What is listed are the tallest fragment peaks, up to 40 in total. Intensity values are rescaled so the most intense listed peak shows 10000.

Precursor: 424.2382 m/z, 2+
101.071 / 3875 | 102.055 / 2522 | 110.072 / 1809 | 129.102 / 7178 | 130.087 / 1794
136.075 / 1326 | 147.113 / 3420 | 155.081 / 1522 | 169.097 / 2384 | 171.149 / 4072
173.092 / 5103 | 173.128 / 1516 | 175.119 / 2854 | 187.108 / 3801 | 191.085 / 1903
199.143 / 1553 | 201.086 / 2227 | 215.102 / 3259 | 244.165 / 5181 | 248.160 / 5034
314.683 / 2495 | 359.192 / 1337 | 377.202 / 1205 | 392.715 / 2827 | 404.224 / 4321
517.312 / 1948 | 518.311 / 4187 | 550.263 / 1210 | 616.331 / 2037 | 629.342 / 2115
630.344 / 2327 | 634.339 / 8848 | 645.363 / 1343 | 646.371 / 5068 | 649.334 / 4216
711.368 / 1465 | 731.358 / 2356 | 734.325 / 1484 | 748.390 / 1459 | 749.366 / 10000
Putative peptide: TTC(pam)KVPK - very weak, 30%
Marked peaks: y1 = 147.113, y2 = 244.165, y5 = 645.363, y1-H2O = 129.102, y1-NH3 = 130.087, y5-NH3^2 = 314.683

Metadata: The sample was prepared from Mus musculus. Experimental condition: genotype: wild type; material: spleen; extract: integral membrane fraction (carbonate-extracted); time: adult. Proteins were subjected to digestion with trypsin.